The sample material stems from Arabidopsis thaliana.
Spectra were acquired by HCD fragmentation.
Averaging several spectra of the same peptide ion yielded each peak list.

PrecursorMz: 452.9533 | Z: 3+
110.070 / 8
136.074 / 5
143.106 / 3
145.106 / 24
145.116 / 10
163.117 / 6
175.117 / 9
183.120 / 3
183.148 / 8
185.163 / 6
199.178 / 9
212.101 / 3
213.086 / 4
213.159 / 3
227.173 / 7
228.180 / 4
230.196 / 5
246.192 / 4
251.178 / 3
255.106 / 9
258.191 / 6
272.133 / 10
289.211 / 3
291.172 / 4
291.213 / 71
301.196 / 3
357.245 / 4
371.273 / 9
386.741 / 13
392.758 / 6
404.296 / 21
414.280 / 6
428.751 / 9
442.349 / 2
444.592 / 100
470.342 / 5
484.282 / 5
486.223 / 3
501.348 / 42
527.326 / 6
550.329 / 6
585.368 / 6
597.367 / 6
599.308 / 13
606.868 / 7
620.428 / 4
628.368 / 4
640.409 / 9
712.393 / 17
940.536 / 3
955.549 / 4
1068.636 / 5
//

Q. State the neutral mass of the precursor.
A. The value is 1355.838 Da, the product of (m/z − 1.00728) and 3.

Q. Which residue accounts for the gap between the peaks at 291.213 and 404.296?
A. A residue mass of 113.084, that of leucine or isoleucine (L/I), matches the observed gap of 113.083.

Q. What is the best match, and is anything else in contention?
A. [iTRAQ4plex]-ILVDRDPIK[iTRAQ4plex]
Est. probability: 99%
Other candidates: -

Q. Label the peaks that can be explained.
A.
291.213 y1
404.296 y2
501.348 y3
251.178 y3^2
386.741 y5^2
550.329 y8^2
258.191 b1
371.273 b2
470.342 b3
585.368 b4
428.751 b6^2
230.196 a1
442.349 a3
484.282 int(LVDR)
486.223 int(VDRD)
145.106 tag ion

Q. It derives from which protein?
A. Photosystem I P700 chlorophyll a apoprotein A1 (psaA, P56766), residues 12 to 20.

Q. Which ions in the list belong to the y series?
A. y1, y2, y3, y5 and y8.

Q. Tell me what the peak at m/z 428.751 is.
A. mz=428.751; ion=b6^2; description=the first 6 residues (ILVDRD), charge 2+

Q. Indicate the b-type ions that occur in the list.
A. b1, b2, b3, b4 and b6.